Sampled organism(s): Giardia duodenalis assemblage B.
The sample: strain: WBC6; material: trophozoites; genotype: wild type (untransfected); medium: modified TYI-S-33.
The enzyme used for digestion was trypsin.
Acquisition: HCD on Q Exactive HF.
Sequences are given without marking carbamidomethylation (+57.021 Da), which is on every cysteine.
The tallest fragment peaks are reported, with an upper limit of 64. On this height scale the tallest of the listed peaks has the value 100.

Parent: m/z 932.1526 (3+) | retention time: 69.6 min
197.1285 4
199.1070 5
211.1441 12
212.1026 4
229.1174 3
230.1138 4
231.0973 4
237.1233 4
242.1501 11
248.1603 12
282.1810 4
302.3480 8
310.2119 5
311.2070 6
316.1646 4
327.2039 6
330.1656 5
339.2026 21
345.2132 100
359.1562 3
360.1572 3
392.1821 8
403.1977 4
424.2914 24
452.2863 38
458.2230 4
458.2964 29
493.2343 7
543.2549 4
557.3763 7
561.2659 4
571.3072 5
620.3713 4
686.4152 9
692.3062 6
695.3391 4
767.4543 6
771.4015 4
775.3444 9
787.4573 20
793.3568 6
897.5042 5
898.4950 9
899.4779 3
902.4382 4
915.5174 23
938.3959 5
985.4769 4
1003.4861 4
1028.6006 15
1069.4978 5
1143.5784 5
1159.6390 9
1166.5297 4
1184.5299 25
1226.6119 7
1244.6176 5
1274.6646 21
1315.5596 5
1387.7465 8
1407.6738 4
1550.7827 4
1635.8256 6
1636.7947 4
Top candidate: AGLPIPAFSSAMTYLDMIQTEVLPTK
Confidence: very high
Also possible: none
Modifications: none
Chemical formula: C127H204N28O38S2
Explained intensity: 78%
Backbone bonds with an ion: 17 of 25
Neutral mass: 2793.436 Da
Peak identities: 199.11 [int PT], 211.14 [int LP], 212.10 [int QT-H2O], 229.12 [int LD], 230.11 [int QT], 231.10 [int TE], 242.15 [b3], 248.16 [y2], 282.18 [int IPA], 310.21 [int VLP], 311.21 [a4], 316.16 [int PAF], 327.20 [y3-H2O], 330.17 [int TEV], 339.20 [b4], 345.21 [y3], 359.16 [int QTE], 360.16 [int LDM], 392.18 [int YLD], 403.20 [int PAFS], 424.29 [a5], 452.29 [b5], 458.22 [int QTEV], 458.30 [y4], 561.27 [int PAFSSA], 620.37 [b7], 686.42 [y6], 767.45 [b8], 787.46 [y7], 897.50 [y8-H2O], 898.50 [y8-NH3], 915.52 [y8], 1028.60 [y9], 1143.58 [b12], 1159.64 [y10], 1226.61 [b13-H2O], 1244.62 [b13], 1274.66 [y11], 1387.75 [y12], 1635.83 [b16]